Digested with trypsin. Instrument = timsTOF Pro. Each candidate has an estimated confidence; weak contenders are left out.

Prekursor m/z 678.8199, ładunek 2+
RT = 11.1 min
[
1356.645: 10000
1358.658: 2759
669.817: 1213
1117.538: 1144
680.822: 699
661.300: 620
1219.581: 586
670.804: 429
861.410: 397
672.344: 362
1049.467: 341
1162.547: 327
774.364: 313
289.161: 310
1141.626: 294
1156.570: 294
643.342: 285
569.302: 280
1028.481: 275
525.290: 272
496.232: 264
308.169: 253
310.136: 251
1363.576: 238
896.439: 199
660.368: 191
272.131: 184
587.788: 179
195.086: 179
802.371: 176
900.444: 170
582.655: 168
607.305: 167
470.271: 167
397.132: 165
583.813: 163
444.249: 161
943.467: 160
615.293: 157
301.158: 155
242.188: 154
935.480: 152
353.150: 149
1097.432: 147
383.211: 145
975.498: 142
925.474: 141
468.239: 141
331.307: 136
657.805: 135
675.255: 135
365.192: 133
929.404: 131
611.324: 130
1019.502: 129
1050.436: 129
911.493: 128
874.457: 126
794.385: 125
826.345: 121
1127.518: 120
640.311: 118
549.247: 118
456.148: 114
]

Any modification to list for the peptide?
No modifications to list.

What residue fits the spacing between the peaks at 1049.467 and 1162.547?
The difference is 113.080, which corresponds to leucine or isoleucine (L/I), residue mass 113.084.

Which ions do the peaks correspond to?
289.161 is y2 | 774.364 is y6 | 861.410 is y7 | 1049.467 is y9 | 1162.547 is y10 | 1219.581 is y11 | 195.086 is b2 | 308.169 is b3 | 365.192 is b4 | 496.232 is b5 | 826.345 is b8 | 272.131 is y2-NH3 | 468.239 is a5 | 669.817 is precursor-H2O^2+

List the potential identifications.
1. HGLGMSDQIENR (0.99)

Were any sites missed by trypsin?
No missed cleavages.